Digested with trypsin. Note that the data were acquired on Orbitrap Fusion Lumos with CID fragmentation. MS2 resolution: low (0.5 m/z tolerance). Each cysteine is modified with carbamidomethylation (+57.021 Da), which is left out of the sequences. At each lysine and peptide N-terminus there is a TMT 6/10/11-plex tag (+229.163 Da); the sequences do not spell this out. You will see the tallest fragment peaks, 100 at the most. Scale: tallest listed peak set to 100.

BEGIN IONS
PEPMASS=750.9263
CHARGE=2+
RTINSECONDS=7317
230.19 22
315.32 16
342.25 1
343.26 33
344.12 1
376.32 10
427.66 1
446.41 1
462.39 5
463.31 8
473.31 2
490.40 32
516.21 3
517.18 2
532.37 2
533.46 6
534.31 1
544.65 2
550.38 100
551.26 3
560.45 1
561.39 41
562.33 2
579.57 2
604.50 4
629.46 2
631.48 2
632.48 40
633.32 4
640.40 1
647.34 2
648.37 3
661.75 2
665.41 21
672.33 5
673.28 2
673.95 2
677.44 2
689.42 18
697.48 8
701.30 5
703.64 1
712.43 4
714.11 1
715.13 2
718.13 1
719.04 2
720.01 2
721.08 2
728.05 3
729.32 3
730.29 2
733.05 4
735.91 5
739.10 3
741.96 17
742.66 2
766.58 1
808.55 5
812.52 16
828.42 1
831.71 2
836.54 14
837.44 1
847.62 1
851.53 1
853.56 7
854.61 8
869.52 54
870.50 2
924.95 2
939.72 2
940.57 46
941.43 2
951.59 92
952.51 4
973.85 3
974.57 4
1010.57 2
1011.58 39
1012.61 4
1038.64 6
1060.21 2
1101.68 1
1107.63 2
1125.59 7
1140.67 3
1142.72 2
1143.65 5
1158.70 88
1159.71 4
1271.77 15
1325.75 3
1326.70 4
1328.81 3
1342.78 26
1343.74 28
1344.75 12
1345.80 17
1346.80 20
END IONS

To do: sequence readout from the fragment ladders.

The precursor's neutral mass is 1499.838 Da, given m/z 750.9263 and charge 2+.

y series, read from the C-terminus, starting from water plus a proton (19.018):
y1 376.32: +357.30 = K(+229.16)
y2 463.31: +86.99 = S
y3 550.38: +87.07 = S
y4 665.41: +115.03 = D
y5 812.52: +147.11 = F
y6 869.52: +57.00 = G
y7 940.57: +71.05 = A
y8 1011.58: +71.01 = A
y9 1158.70: +147.12 = F
Step from the last y ion to MH+: 342.15 = L/I with the terminal +229.16

b-ion series, N-terminus onward, starting at 1.007 (a proton):
b1 343.26: +342.25 = L/I with the terminal +229.16
b2 490.40: +147.14 = F
b3 561.39: +70.99 = A
b4 632.48: +71.09 = A
b5 689.42: +56.94 = G
b6 836.54: +147.12 = F
b7 951.59: +115.05 = D
b8 1038.64: +87.05 = S
b9 1125.59: +86.95 = S
The last b ion falls 357.24 short of MH+ minus water, which corresponds to K(+229.16)

The sequence assigned to this spectrum is IFAAGFDSSK, and its computed mass is 1499.839 Da. Caveat: nothing in these steps tells L from I.

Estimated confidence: 99%
Identified fragments:
376.32	y1
463.31	y2
550.38	y3
665.41	y4
812.52	y5
869.52	y6
940.57	y7
1011.58	y8
1158.70	y9
343.26	b1
490.40	b2
561.39	b3
632.48	b4
689.42	b5
836.54	b6
951.59	b7
1038.64	b8
1125.59	b9
532.37	y3-H2O
648.37	y4-NH3
1140.67	y9-H2O
473.31	b2-NH3
315.32	a1
462.39	a2
604.50	a4
808.55	a6
741.96	precursor-H2O++
551.26	y3 M+1
562.33	b3 M+1
633.32	b4 M+1
837.44	b6 M+1
870.50	y6 M+1
941.43	y7 M+1
952.51	b7 M+1
1012.61	y8 M+1
1159.71	y9 M+1